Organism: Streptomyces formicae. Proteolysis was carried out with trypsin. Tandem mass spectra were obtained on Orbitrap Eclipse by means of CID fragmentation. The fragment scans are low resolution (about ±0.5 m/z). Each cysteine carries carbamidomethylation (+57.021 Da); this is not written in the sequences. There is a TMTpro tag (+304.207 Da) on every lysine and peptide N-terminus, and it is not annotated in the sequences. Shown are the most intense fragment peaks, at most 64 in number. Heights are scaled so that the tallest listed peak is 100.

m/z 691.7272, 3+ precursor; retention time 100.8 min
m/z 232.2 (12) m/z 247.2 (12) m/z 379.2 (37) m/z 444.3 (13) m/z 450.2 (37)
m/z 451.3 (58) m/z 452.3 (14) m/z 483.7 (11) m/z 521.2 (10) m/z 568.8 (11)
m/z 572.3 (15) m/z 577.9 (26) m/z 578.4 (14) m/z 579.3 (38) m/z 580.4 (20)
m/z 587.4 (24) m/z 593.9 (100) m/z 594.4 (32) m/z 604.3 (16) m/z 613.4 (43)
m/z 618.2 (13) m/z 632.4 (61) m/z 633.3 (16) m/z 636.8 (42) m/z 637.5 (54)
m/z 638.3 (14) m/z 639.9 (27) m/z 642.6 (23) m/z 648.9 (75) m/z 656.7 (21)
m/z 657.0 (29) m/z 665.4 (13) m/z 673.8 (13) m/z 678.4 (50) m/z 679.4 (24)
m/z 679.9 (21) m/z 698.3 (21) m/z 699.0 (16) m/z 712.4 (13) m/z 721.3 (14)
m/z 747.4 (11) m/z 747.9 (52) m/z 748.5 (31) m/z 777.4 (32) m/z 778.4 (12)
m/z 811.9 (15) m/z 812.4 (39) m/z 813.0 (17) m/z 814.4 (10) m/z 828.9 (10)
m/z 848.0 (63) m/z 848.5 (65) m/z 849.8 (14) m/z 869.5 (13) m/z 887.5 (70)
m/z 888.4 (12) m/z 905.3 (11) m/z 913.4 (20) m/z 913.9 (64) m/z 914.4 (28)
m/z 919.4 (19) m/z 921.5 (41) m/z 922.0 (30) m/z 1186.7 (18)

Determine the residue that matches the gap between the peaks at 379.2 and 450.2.
The spacing comes out at 71.0. That corresponds to alanine (A), residue mass 71.0.

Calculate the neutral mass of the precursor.
Applying (m/z − 1.00728) × 3 yields 2072.160 Da.

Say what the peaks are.
232.2: y2 +GR, 379.2: y3 +F, 450.2: y4 +A, 579.3: y5 +E, 678.4: y6 +V, 777.4: y7 +V, 848.5: y8 +A, 919.4: y9 +A, 1186.7: y12 +PGL, 593.9: y12(2+), 721.3: y15(2+) +PGT, 632.4: b3 +VVE, 887.5: b6 +PGT, 577.9: b9(2+) +PGL, 613.4: b10(2+) +A, 648.9: b11(2+) +A, 698.3: b12(2+) +V, 747.9: b13(2+) +V, 812.4: b14(2+) +E, 848.0: b15(2+) +A, 921.5: b16(2+) +F, 869.5: b6-H2O, 568.8: b9-H2O(2+), 639.9: b11-H2O(2+), 604.3: a3 or b10-H2O(2+), 633.3: b3 M+1, 679.4: y6 M+1, 778.4: y7 M+1, 888.4: b6 M+1

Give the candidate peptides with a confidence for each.
VVEPGTPGLAAVVEAFGR
ID confidence: 99%
Alternative assignments: nothing close